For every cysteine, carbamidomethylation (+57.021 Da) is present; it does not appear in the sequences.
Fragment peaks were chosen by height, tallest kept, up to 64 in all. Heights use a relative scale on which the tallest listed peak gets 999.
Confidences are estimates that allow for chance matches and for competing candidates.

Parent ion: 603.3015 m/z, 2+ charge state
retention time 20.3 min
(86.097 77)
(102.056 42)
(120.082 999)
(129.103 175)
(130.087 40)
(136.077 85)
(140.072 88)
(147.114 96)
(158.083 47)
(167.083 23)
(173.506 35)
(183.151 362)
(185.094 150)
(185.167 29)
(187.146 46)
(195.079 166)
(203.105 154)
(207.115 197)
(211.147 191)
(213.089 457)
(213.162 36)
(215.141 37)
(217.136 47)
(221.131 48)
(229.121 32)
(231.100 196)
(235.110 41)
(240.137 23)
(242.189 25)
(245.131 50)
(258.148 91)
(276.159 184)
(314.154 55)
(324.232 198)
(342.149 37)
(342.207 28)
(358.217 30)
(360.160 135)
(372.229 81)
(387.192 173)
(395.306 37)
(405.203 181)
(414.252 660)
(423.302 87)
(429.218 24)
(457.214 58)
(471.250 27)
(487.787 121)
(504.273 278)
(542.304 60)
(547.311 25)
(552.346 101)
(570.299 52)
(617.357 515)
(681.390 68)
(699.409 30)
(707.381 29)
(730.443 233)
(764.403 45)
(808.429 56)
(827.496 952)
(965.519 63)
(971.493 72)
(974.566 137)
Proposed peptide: SFYTNFGEIK
Probability: 65%
Neutral mass: 1204.588 Da
Labelled peaks: 120.082 [immonium F]; 207.115 [a2]; 129.103 [y1-18]; 147.114 [y1]; 136.077 [immonium Y]; 86.097 [immonium L/I]; 971.493 [y8]; 808.429 [y7]; 102.056 [immonium E]; 235.110 [b2]; 130.087 [y1-17]; 707.381 [y6]; 242.189 [y2-18]

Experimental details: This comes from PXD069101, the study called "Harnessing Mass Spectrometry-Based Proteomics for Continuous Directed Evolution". The sample derives from Saccharomyces cerevisiae. Recorded for this sample: method: nano C18 LC, Orbitrap Fusion DDA, label-free. Digested with trypsin. Precursor fragmentation: HCD.